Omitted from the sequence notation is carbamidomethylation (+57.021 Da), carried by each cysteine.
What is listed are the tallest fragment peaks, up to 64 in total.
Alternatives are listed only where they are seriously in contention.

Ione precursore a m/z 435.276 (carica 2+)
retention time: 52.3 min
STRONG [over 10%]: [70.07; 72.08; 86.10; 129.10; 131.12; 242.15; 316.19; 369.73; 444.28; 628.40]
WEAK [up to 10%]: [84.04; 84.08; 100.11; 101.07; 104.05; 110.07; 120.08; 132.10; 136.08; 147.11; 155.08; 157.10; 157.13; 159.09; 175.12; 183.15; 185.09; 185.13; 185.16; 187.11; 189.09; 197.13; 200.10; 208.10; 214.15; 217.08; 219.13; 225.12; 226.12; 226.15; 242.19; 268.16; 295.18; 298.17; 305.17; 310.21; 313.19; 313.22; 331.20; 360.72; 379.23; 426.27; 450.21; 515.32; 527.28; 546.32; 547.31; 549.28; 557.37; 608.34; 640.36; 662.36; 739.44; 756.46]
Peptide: LQAIKPSL (prob. 99%)
Modifications: none | Calculated mass: 868.5382 Da | Explained intensity: 58% | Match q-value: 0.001 | Protein: Flavodoxin (PBR_2474, D8DZB4) | Specificity: one end was not made by the enzyme | Order not fixed by the main ion series: none
Labelled peaks: immonium L/I 86.10, y3 316.19, b2 242.15, b7++ 369.73, y4 444.28, immonium P 70.07, y6 628.40, b2-NH3 225.12, immonium K-NH3 84.08, b3 313.19, y7-NH3 739.44, int(PS) 185.09, int(IK) 242.19, y5 557.37, int(AIK) 313.22, y2 219.13, immonium Q-NH3 84.04, y1 132.10, b4 426.27, a2 214.15, int(QA) 200.10, b3-H2O 295.18, y3-H2O 298.17, int(AI-CO) 157.13, int(AI) 185.13, immonium Q 101.07, int(KP) 226.15, int(PS-CO) 157.10, y7 756.46, b7-H2O++ 360.72

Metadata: The biological source of the sample is Segatella baroniae B14. Experimental condition: strain: B14; material: cells; medium: M2-B. Enzymatic digestion was performed using trypsin. The measurements used Q Exactive HF as the mass spectrometer and HCD for fragmentation.